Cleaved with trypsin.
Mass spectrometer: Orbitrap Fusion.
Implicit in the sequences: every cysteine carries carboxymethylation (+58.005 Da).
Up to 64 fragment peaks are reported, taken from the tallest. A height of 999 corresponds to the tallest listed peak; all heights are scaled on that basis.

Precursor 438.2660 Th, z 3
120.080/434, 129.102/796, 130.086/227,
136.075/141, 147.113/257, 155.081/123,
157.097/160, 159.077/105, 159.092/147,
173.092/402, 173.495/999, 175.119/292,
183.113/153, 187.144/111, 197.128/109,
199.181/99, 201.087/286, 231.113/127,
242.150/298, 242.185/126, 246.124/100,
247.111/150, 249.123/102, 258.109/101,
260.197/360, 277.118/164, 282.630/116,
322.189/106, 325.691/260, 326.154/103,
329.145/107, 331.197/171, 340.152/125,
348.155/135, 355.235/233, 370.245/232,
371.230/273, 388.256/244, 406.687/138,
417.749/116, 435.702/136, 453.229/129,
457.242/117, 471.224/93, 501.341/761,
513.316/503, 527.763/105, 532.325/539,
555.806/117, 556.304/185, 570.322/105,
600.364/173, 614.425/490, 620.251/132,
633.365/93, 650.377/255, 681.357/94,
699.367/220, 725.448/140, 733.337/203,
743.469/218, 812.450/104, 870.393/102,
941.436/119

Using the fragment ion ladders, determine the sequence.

Since the precursor at m/z 438.2660 has charge 3+, its neutral mass is 1311.776 Da.

From a start of water plus a proton (19.018), the y ions read from the C-terminal end:
y1 147.113: +128.095 = K
y2 260.197: +113.084 = L/I
y3 388.256: +128.059 = Q
y4 501.341: +113.085 = L/I
y5 614.425: +113.084 = L/I
y6 743.469: +129.044 = E
From the final y ion to the whole peptide (MH+): 569.31 = a gap, not read here

b series read N-terminus first; origin at a proton (1.007):
b2 242.185: +241.178 = a mass that would fit K + L/I
b3 370.245: +128.060 = Q
b5 570.322: +200.077 = a mass that would fit A + E
b6 699.367: +129.045 = E
b7 812.450: +113.083 = L/I

Combined: [gap 241.178]Q[gap 200.077]ELLQLK. These steps give only the mass of each gap. Mass does not tell L from I, so L stands for either.

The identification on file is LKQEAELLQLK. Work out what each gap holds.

241.178 Da is LK, whose residues add up to 241.179.
200.077 Da is EA, whose residues add up to 200.080.
Whole peptide: calculated 1311.776 Da, measured 1311.776.

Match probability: 0.99
Fragment ions:
147.11,y1+ +K
260.20,y2+ +L
388.26,y3+ +Q
501.34,y4+ +L
614.43,y5+ +L
743.47,y6+ +E
242.19,b2+ +LK
370.25,b3+ +Q
570.32,b5+ +EA
699.37,b6+ +E
812.45,b7+ +L
129.10,y1-H2O+
130.09,y1-NH3+
371.23,y3-NH3+
725.45,y6-H2O+
681.36,b6-H2O+
329.15,internal QEA
355.24,internal LLQ
457.24,internal KQEA